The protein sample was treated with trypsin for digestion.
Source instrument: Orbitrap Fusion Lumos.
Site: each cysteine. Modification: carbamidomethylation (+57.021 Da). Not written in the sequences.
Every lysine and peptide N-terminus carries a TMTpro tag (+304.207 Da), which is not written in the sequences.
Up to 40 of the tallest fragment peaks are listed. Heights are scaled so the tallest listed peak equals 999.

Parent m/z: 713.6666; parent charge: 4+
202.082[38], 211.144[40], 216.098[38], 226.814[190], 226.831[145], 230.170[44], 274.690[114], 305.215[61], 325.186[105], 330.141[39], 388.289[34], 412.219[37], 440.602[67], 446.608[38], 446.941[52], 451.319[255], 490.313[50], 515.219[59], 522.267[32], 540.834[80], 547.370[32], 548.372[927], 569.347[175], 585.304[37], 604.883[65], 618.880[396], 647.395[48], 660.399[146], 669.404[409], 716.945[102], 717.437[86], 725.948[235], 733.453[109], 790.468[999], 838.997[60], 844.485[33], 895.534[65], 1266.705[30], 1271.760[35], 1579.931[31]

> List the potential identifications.
GKANTGVTLEPINSQNAPK (99%)

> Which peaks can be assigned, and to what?
202.08  internal-NS
211.14  internal-PI
216.10  internal-NT
274.69  y2^2
305.22  tag ion
325.19  internal-PIN
330.14  internal-NSQ
412.22  internal-PINS
451.32  y1
490.31  b4^2
540.83  b5^2
548.37  y2
569.35  b6^2
618.88  b7^2
660.40  b8-H2O^2
669.40  b8^2
716.95  b9-H2O^2
717.44  b9-NH3^2
725.95  b9^2
733.45  y4
790.47  b10^2
839.00  b11^2
844.49  y5-NH3
895.53  b12^2
1579.93  b10

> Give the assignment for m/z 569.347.
m/z: 569.347 | Ion: b6^2 | Description: the first 6 residues (GKANTG), charge 2+

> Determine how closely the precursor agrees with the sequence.
The expected m/z is 713.6669, making the error -0.4 ppm.

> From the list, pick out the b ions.
b4, b5, b6, b7, b8, b9, b10, b11 and b12.